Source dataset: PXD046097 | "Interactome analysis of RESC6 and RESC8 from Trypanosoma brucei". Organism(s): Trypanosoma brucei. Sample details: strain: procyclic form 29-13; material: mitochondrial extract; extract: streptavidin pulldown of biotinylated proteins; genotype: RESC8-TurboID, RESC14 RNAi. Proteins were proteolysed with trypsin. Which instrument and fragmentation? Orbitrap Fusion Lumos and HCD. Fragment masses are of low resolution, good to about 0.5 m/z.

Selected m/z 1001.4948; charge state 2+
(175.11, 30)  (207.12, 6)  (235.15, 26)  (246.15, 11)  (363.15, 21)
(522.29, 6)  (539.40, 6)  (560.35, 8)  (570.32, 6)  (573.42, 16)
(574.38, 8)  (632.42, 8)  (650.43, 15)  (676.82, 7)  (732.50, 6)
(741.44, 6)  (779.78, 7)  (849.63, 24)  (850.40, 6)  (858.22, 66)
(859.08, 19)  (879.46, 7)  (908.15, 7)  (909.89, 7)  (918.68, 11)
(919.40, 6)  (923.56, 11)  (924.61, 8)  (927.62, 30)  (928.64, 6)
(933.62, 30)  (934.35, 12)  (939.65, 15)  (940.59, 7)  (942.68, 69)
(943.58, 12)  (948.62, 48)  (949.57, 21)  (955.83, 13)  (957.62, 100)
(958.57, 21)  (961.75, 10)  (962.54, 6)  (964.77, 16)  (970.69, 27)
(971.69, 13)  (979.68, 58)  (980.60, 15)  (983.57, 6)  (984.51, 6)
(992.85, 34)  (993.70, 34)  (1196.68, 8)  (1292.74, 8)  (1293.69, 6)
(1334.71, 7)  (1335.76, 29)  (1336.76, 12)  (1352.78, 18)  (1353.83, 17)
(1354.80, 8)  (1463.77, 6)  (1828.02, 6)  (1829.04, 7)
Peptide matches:
- TSVPHQPFYAGEDELRR, high, 90%
Chemical formula: C88H132N26O28
Calculated mass: 2000.9704 Da
Backbone bonds with an ion: 5 of 16
Annotation:
175.11  y1
522.29  b5
573.42  y4
574.38  y4 isotope
632.42  b6-H2O
650.43  b6
676.82  y11++
858.22  y14++
927.62  y8-H2O
992.85  precursor-H2O++
1334.71  y11-H2O
1335.76  y11-NH3
1336.76  y11-NH3 isotope
1352.78  y11
1353.83  y11 isotope
1463.77  y12-NH3
1828.02  b16
1829.04  b16 isotope